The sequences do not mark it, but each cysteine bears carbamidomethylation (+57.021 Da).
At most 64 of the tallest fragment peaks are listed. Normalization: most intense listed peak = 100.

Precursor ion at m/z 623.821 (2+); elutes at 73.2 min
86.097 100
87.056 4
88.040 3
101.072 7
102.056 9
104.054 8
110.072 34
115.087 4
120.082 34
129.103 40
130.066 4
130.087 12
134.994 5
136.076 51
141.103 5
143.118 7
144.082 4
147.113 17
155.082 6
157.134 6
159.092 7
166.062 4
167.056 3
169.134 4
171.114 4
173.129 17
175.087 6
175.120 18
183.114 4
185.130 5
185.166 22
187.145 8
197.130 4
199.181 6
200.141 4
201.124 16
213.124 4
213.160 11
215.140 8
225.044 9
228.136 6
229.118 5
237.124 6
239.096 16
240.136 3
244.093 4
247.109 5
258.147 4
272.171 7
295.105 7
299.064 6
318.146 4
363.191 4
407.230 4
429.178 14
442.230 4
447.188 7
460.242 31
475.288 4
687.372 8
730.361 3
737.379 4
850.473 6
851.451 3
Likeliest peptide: (pyro)-QAYTINIPSEK 0.99
Modified residues: cyclisation to pyroglutamate on the N-terminus; Calculated mass: 1245.6241 Da; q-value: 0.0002; Protein: Flavoredoxin (flr, A0A2C9CK93); Location: 64-74; Measured neutral mass: 1245.627 Da; Order taken from the database: Q1-T4, N6-I7, S9-E10
Ion assignments: 86.097 -> imm(L/I), 87.056 -> imm(N), 101.072 -> imm(Q), 102.056 -> imm(E), 129.103 -> y1-H2O, 130.087 -> y1-NH3, 136.076 -> imm(Y), 147.113 -> y1, 155.082 -> a2, 258.147 -> y2-H2O, 318.146 -> a3, 363.191 -> y3, 429.178 -> b4-H2O, 442.230 -> y4-H2O, 447.188 -> b4, 460.242 -> y4, 687.372 -> y6

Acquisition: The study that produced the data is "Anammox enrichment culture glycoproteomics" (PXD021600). Species in the dataset: Candidatus Kuenenia stuttgartensis and Candidatus Brocadia sapporoensis. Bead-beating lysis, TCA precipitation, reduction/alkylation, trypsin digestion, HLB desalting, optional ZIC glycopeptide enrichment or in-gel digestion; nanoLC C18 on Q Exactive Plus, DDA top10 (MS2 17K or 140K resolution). enzyme=trypsin. The peptide ions were fragmented by HCD.